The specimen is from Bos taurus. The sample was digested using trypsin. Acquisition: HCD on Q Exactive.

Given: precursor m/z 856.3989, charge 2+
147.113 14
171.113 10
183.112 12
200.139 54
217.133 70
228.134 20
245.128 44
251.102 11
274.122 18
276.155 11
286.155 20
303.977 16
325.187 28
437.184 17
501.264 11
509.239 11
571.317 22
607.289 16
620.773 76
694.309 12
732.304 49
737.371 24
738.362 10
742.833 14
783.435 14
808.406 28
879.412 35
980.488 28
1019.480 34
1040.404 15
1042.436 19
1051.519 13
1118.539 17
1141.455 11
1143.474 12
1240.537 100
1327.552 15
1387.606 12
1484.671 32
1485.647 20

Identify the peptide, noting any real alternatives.
NLPFPTYFPDEDEK
Confidence: near certain, 99%
Runners-up: -

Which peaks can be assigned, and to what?
y1 147.11 | y2 276.16 | y6 732.30 | y8 1042.44 | y9 1143.47 | y10 1240.54 | y10²⁺ 620.77 | y11 1387.61 | y11²⁺ 694.31 | y12 1484.67 | y12²⁺ 742.83 | b2 228.13 | b3 325.19 | b8 980.49 | a2 200.14 | internal-PF-CO 217.13 | internal-PF 245.13 | internal-FPTY 509.24

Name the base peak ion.
m/z 1240.537, ion y10, the last 10 residues (PTYFPDEDEK), charge 1+.